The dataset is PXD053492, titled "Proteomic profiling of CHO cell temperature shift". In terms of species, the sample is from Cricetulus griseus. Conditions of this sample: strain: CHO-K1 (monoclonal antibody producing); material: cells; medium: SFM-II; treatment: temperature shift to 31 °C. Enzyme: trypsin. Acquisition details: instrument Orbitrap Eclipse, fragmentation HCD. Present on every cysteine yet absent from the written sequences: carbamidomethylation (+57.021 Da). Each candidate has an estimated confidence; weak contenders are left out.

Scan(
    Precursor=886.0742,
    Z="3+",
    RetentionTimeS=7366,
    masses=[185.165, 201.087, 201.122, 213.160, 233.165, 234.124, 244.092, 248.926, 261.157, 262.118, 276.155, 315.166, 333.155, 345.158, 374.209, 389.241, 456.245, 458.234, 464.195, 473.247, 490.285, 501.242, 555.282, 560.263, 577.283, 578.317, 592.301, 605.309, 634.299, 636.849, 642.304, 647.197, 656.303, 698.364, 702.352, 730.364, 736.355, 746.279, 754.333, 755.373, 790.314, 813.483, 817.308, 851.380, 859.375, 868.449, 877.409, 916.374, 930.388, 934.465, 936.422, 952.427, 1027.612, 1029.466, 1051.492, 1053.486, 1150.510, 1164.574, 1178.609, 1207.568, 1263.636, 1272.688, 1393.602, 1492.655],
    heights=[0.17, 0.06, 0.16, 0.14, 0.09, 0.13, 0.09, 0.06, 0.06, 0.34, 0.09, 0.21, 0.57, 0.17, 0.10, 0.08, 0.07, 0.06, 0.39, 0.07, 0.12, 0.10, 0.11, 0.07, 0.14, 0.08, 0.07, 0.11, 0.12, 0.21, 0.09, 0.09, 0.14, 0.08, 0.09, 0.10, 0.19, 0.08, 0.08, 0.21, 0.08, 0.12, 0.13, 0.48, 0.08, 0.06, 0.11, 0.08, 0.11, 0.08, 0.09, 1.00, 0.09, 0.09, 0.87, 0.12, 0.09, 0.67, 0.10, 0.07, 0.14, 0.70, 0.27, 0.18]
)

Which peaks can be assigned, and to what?
- 276.155: y2 +EK
- 389.241: y3 +I
- 490.285: y4 +T
- 605.309: y5 +D
- 736.355: y6 +M
- 851.380: y7 +D
- 952.427: y8 +T
- 1051.492: y9 +V
- 1164.574: y10 +I
- 1263.636: y11 +V
- 262.118: b2 +NF
- 333.155: b3 +A
- 464.195: b4 +M
- 577.283: b5 +I
- 634.299: b6 +G
- 1150.510: b11
- 1393.602: b14 +GGE
- 1492.655: b15 +V
- 560.263: b5-NH3
- 730.364: b7-NH3
- 234.124: a2
- 185.165: int. VI-CO
- 201.122: int. VT
- 213.160: int. VI
- 244.092: int. GEG

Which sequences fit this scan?
NFAMIGLGCGEGGEVIVTDMDTIEK - near certain, 99%

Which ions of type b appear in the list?
b2, b3, b4, b5, b6, b11, b14 and b15.

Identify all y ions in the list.
y2, y3, y4, y5, y6, y7, y8, y9, y10 and y11.